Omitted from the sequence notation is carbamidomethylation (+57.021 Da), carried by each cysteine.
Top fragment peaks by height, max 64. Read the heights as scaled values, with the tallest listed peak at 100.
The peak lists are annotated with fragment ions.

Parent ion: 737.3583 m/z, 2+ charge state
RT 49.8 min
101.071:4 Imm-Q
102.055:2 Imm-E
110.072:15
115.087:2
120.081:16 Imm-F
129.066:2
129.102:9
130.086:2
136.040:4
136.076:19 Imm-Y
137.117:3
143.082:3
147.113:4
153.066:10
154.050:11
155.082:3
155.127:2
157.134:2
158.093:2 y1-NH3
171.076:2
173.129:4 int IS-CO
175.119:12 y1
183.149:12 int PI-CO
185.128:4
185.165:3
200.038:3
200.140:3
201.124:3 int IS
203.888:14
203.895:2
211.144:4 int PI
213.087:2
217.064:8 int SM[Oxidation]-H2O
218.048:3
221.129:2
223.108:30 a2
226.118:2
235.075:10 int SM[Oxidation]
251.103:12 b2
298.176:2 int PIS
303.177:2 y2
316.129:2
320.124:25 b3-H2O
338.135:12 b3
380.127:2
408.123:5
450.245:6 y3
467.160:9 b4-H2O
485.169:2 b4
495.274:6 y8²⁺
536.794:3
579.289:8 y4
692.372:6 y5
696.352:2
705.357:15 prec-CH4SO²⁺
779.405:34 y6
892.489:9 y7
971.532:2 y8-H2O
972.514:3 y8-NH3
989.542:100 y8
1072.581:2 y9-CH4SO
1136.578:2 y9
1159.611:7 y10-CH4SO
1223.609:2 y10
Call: SYSM[Oxidation]PISIEFQR (confidence 0.99)
Chemical formula: C65H100N16O21S | Calculated mass: 1472.6970 Da | Mass error: +3.4 ppm | Share of listed intensity explained: 76% | From protein: Protein lin-9 homolog (LIN9, Q5TKA1) | Protein positions: 375-386 | Taxon: Homo sapiens

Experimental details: The sample material stems from Homo sapiens. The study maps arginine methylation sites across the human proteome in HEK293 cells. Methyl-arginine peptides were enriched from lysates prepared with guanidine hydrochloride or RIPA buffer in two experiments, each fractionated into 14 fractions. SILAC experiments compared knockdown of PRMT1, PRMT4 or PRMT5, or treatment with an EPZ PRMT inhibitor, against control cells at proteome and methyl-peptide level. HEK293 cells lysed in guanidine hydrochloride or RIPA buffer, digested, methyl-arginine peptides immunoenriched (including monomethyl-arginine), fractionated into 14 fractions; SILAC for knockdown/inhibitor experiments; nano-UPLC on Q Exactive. Proteins were cut into peptides with trypsin. How were the ions fragmented? By HCD.